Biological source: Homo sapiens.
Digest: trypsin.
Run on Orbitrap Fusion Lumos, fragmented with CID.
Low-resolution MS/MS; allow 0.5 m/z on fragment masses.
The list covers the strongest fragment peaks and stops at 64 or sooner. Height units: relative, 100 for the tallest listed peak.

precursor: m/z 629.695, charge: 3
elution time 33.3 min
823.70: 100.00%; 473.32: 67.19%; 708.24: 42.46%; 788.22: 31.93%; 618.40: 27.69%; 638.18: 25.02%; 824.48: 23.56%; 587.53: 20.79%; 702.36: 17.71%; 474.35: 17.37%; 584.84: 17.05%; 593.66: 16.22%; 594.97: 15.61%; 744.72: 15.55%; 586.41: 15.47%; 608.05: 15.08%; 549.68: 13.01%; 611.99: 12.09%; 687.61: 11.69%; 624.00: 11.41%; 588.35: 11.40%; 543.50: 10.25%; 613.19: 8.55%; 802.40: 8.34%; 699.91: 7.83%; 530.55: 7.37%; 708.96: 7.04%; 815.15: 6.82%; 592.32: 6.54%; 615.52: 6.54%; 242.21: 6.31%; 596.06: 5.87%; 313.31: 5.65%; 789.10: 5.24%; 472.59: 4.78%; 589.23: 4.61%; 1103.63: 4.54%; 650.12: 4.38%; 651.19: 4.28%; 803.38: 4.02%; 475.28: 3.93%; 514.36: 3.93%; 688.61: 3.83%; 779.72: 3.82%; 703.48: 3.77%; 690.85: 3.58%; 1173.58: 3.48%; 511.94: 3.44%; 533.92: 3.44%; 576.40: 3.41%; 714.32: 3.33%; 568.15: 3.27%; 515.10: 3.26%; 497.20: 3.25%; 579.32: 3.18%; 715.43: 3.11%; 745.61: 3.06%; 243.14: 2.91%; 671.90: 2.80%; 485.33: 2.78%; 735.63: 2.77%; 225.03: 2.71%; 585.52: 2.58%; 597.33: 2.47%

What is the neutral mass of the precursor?
The m/z less the proton mass (1.00728), all multiplied by 3, is 1886.063 Da.

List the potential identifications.
LQASNVTNK(+229.16)NDPK(+229.16) (firm, 99%)

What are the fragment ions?
- b_2, 242.21
- b_3, 313.31
- y_2, 473.32
- y_2 13C, 474.35
- b_5-NH3, 497.20
- b_5, 514.36
- y_11-H2O^3+, 543.50
- y_11^3+, 549.68
- b_9-NH3^2+ or b_9-H2O^2+, 584.84
- y_6^2+, 587.53
- b_9^2+, 593.66
- prec-H2O^3+, 624.00
- y_7^2+, 638.18
- y_8^2+, 687.61
- y_4, 702.36
- y_4 13C, 703.48
- b_11^2+, 708.24
- b_7, 714.32
- y_9^2+, 744.72
- y_10^2+, 788.22
- y_11^2+, 823.70
- y_6, 1173.58

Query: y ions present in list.
y2, y4, y6, y7, y8, y9, y10 and y11.

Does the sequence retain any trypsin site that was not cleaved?
It contains 1, located after K9.

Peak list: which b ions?
b2, b3, b5, b7, b9 and b11.

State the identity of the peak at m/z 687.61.
The peak at m/z 687.61 is the ion y_8^2+, which here means the last 8 residues (VTNKNDPK), charge 2+.